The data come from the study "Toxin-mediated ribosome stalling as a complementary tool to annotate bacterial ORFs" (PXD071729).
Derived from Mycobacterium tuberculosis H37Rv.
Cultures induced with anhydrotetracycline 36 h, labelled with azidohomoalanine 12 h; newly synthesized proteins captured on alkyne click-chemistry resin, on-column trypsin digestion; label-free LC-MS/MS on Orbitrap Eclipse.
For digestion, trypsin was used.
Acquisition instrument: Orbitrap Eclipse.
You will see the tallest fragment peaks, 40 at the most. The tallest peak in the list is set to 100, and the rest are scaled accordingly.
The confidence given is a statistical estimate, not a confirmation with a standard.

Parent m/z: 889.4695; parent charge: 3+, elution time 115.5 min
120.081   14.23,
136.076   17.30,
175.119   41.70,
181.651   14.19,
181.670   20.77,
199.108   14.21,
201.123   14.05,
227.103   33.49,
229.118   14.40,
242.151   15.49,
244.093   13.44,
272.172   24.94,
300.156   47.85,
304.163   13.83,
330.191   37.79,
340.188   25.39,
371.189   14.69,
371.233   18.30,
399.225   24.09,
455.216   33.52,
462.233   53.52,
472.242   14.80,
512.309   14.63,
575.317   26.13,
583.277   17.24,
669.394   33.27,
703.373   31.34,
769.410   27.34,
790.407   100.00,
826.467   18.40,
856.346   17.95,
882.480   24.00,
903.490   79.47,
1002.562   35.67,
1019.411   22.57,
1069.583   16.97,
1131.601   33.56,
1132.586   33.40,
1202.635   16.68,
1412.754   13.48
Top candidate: LADVLQELPELDQAEVLSQLGTER (confident)
Modifications: none
Explained intensity: 67%
Bond coverage: 14 of 23
Observed mass: 2665.387 Da
Peak labels: 175.12 -> y1, 304.16 -> y2, 462.23 -> y4, 575.32 -> y5, 703.37 -> y6, 790.41 -> y7, 903.49 -> y8, 1002.56 -> y9, 1131.60 -> y10, 1202.64 -> y11, 300.16 -> b3, 399.23 -> b4, 512.31 -> b5, 769.41 -> b7, 199.11 -> internal PE-CO, 201.12 -> internal LS, 227.10 -> internal PE, 229.12 -> internal LD, 242.15 -> internal LQ, 244.09 -> internal DQ, 340.19 -> internal ELP, 455.22 -> internal PELD, 583.28 -> internal PELDQ